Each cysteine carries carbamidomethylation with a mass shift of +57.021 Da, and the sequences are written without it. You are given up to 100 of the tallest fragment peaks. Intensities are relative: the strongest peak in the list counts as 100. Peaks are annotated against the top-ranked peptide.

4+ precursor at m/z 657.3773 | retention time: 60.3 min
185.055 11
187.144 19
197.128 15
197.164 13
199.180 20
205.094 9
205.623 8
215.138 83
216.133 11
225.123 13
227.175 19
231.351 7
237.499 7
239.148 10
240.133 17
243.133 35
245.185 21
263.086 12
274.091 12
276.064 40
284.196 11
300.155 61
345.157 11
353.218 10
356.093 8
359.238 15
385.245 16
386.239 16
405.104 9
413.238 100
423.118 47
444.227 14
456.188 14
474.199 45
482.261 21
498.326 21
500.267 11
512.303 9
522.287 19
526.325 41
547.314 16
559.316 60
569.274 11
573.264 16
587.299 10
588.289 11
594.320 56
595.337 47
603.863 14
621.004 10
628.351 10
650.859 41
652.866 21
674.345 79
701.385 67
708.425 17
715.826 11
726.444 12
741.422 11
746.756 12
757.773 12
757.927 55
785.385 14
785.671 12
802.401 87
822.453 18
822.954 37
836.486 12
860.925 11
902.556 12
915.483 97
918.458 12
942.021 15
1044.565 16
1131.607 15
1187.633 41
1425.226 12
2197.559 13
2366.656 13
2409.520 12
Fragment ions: y3 at 359.238 | y5 at 559.316 | y6 at 674.345 | y7 at 802.401 | y8 at 915.483 | y9^2 at 522.287 | y11 at 1187.633 | y11^2 at 594.320 | y12^2 at 650.859 | y13^2 at 701.385 | y14^2 at 757.927 | y15^2 at 822.453 | b2 at 243.133 | b4 at 500.267 | b6 at 726.444 | y7-NH3 at 785.385 | y17-NH3^2 at 942.021 | b2-H2O at 225.123 | b3-H2O at 353.218 | b4-H2O at 482.261 | b5-H2O at 595.337 | b6-H2O at 708.425 | b7-H2O at 836.486 | b9-H2O^2 at 547.314 | b10-H2O^2 at 603.863 | a2 at 215.138 | precursor-NH3^4 at 652.866 | int LI-CO at 199.180 | int SK at 216.133 | int LI at 227.175 | int LTIG at 385.245 | int IGSK at 386.239 | y15^2+i at 822.954
Peptide matches:
- ELKELIQKELTIGSKLQDAEIAR picked at isotope +1 (prob. 90%)
Modified residues: none
Formula: C115H201N31O38
Theoretical neutral mass: 2624.4749 Da
Source protein: Protein S100-A6 (S100A6, P06703)
Location: 33-55
Neutral mass: 2625.480 Da (M+1 peak)
Residues whose order the peaks leave open: E1-L2, K3-E4, Q7-K8, G13-S14, A19-E20, I21-R23

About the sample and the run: Organism(s): Homo sapiens. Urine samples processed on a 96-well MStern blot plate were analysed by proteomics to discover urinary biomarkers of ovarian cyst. Protein digestion was performed with trypsin. Fragmented using HCD.